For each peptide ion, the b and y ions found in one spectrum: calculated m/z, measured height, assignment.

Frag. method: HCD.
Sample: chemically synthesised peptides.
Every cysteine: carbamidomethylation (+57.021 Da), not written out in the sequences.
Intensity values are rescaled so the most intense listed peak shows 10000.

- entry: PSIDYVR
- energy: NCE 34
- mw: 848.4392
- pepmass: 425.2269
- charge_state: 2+
mz, intensity, Annotation
175.1190, 6001, y1
185.0921, 1974, b2
274.1874, 450, y2
413.2031, 249, b4
437.2507, 5151, y3
552.2776, 2671, y4
665.3617, 3247, y5
752.3937, 10000, y6

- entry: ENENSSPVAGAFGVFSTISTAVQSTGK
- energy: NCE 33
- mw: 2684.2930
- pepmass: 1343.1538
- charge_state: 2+
mz, intensity, Annotation
147.1128, 372, y1
204.1343, 1718, y2
244.0928, 3313, b2
305.1819, 2603, y3
373.1354, 1506, b3
392.2140, 4773, y4
487.1783, 825, b4
520.2725, 5562, y5
574.2103, 574, b5
619.3409, 4812, y6
661.2424, 1256, b6
690.3781, 3604, y7
791.4258, 3523, y8
857.3635, 566, b8
878.4578, 10000, y9
879.4570, 2539, y18^2
991.5419, 2593, y10
1013.0362, 430, y21^2
1092.5895, 2820, y11
1179.6216, 4304, y12
1326.6899, 7676, y13
1425.7584, 1107, y14
1482.7799, 4023, y15
1629.8483, 3335, y16
1700.8854, 848, y17
1757.9069, 3220, y18
1828.9440, 2089, y19

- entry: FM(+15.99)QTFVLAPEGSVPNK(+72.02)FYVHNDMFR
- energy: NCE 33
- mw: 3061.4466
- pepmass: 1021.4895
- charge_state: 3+
mz, intensity, Annotation
175.1190, 1848, y1
295.1111, 2983, b2
322.1874, 613, y2
410.1819, 183, y6^2
423.1697, 1616, b3
453.2278, 2219, y3
524.2173, 1151, b4
541.2478, 519, y8^2
568.2548, 814, y4
671.2858, 510, b5
682.2977, 1476, y5
714.8401, 274, y10^2
770.3542, 369, b6
771.8616, 453, y11^2
819.3566, 3999, y6
820.3879, 5396, y12^2
869.9221, 418, y13^2
883.4382, 276, b7
918.4250, 2106, y7
941.9489, 586, y15^2
954.4753, 235, b8
1054.9966, 3323, y17^2
1081.4884, 3232, y8
1090.5151, 911, y18^2
1147.0571, 266, y19^2
1228.5568, 2700, y9
1305.6204, 472, b22^2
1428.6729, 1024, y10
1542.7158, 859, y11
1639.7686, 10000, y12
1738.8370, 412, y13
1825.8690, 269, y14
1882.8905, 420, y15

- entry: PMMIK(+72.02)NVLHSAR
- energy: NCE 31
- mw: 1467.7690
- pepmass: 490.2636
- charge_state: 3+
mz, intensity, Annotation
175.1190, 8052, y1
229.1005, 9155, b2
235.6271, 2118, y4^2
246.1561, 2146, y2
292.1692, 232, y5^2
333.1881, 5376, y3
360.1410, 1987, b3
394.1957, 1678, b6^2
443.7299, 731, b7^2
470.2470, 10000, y4
498.7829, 4763, y8^2
555.3250, 5586, y9^2
583.3311, 5596, y5
620.8452, 7661, y10^2
647.8359, 1127, b11^2
673.3412, 1492, b5
682.3995, 3430, y6
686.3654, 4072, y11^2
787.3841, 2009, b6
796.4424, 8374, y7
996.5585, 9580, y8
1109.6426, 1724, y9
1240.6831, 347, y10

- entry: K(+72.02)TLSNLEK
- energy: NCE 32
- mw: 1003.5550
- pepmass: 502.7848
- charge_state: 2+
mz, intensity, Annotation
147.1128, 820, y1
276.1554, 1038, y2
302.1711, 190, b2
389.2395, 88, y3
415.2551, 57, b3
503.2824, 10000, y4
590.3144, 297, y5
616.3301, 176, b5
703.3985, 795, y6
729.4141, 51, b6
804.4462, 700, y7